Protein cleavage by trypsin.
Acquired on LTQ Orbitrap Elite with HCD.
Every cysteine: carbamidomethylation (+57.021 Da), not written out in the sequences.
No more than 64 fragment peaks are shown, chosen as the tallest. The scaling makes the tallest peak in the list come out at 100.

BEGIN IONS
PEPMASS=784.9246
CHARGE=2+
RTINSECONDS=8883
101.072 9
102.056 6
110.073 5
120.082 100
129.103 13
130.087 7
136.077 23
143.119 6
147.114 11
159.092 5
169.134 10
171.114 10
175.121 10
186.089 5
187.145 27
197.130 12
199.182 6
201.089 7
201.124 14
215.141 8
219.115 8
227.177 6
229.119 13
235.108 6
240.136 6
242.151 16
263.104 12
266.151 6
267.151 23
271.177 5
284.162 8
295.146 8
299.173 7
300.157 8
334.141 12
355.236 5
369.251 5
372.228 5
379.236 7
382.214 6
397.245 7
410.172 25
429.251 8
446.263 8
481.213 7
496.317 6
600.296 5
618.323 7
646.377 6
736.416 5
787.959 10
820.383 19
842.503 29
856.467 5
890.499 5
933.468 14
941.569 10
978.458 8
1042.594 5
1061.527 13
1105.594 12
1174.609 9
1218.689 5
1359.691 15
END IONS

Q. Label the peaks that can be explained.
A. 102.06 is imm. E | 120.08 is imm. F | 129.10 is y1-H2O+ | 130.09 is y1-NH3+ | 147.11 is y1+ | 266.15 is internal-PVS-H2O | 267.15 is a2+ | 284.16 is internal-PVS | 295.15 is b2+ | 300.16 is internal-VAE | 334.14 is internal-DFA | 397.25 is internal-PVSI | 410.17 is b3+ | 446.26 is y4+ | 481.21 is internal-FDFA | 496.32 is internal-PVSIV | 646.38 is y6+ | 842.50 is y8+ | 941.57 is y9+

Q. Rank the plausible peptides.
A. {"FFDFAVPVSIVAEK": "very high, 99%"}

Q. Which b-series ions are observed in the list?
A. b2 and b3.

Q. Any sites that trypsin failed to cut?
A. No, none.